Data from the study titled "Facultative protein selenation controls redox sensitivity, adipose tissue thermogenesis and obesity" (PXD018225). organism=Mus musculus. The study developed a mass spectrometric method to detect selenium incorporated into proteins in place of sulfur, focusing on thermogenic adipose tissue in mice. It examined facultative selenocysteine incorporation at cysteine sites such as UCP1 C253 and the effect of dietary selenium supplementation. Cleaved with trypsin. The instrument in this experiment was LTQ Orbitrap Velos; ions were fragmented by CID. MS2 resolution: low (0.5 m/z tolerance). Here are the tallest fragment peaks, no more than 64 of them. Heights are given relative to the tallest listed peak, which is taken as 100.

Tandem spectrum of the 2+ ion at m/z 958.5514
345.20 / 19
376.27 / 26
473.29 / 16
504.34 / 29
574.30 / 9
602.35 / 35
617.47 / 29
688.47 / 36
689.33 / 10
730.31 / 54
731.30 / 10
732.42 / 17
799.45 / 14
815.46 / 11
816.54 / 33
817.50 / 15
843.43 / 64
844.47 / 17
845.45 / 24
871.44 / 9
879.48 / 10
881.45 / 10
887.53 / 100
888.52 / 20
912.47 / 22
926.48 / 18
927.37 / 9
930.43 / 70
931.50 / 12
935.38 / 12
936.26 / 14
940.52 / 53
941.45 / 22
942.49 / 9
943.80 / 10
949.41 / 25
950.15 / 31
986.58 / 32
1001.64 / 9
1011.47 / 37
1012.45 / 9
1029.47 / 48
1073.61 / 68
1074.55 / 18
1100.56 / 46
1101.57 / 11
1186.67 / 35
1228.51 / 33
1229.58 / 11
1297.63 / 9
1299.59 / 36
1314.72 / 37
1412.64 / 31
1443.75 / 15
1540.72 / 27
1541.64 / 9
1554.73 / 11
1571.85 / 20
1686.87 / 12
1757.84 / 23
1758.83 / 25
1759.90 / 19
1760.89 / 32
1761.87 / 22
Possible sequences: {"[TMT6plex]-DQEQLSVAQALQK[TMT6plex]": "very strong"}
Modifications: a TMT 6/10/11-plex tag on the N-terminus and a TMT 6/10/11-plex tag on K13
Formula: C77[13C]8H144N20[15N]2O27
Monoisotopic mass: 1915.0780 Da
Precursor mass error: +5.3 ppm
Intensity explained: 75%
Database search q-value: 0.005
Source protein: Plasminogen activator inhibitor 1 (Serpine1, P22777)
Position in protein: 334-346
Protein's organism: Mus musculus
Measured neutral mass: 1915.088 Da
Peak identities: 376.27 (y1); 504.34 (y2); 617.47 (y3); 688.47 (y4); 816.54 (y5); 887.53 (y6); 986.58 (y7); 1073.61 (y8); 1186.67 (y9); 1314.72 (y10); 1443.75 (y11); 1571.85 (y12); 345.20 (b1); 473.29 (b2); 602.35 (b3); 730.31 (b4); 843.43 (b5); 930.43 (b6); 1029.47 (b7); 1100.56 (b8); 1228.51 (b9); 1299.59 (b10); 1412.64 (b11); 1540.72 (b12); 799.45 (y5-NH3); 1297.63 (y10-NH3); 1554.73 (y12-NH3); 912.47 (b6-H2O); 1011.47 (b7-H2O); 574.30 (a3); 815.46 (a5); 949.41 (parent-H2O^2+); 689.33 (y4 M+1); 731.30 (b4 M+1); 817.50 (y5 M+1); 844.47 (b5 M+1); 888.52 (y6 M+1); 931.50 (b6 M+1); 1074.55 (y8 M+1); 1101.57 (b8 M+1); 1229.58 (b9 M+1); 1541.64 (b12 M+1)